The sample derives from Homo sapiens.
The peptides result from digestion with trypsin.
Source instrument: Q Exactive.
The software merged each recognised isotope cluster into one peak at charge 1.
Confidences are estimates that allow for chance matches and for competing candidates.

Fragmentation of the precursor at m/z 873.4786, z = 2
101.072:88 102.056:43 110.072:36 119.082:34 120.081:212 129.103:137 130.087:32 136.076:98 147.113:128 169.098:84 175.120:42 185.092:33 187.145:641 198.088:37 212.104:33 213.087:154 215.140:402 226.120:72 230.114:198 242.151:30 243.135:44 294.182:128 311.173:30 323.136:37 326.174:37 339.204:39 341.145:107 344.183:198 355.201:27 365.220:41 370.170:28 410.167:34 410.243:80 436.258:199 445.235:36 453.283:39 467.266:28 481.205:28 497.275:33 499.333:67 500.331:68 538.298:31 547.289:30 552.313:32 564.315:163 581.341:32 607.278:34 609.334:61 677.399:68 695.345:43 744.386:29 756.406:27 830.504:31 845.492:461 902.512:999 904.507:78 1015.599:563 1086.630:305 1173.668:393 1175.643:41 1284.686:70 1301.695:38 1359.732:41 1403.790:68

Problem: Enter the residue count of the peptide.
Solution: Peptide length = 17 residues.

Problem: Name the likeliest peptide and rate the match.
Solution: TLETQSALGPALQAAFK (prob. 0.99)

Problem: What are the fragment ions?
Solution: 902.512 -> y9, 187.145 -> a2, 1015.599 -> y10, 845.492 -> y8, 215.140 -> b2, 1173.668 -> y12, 1086.630 -> y11, 120.081 -> immonium F, 436.258 -> y4, 230.114 -> int. TQ, 344.183 -> b3, 564.315 -> y5, 129.103 -> y1-H2O, 294.182 -> y2, 147.113 -> y1, 101.072 -> immonium Q, 169.098 -> int. PA, 410.243 -> int. PALQ, 226.120 -> int. GPA, 677.399 -> y6, 243.135 -> int. LE, 102.056 -> immonium E, 365.220 -> y3, 339.204 -> int. ALGP, 326.174 -> b3-H2O, 445.235 -> b4, 212.104 -> int. TQ-H2O, 552.313 -> int. PALQAA, 130.087 -> y1-NH3, 547.289 -> y5-NH3, 242.151 -> int. LQ

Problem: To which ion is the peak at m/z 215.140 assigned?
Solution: For m/z 215.140, the assignment is b2: the first 2 residues (TL), charge 1+.

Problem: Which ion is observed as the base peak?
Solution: That's y9 at m/z 902.512, in other words the last 9 residues (GPALQAAFK), charge 1+.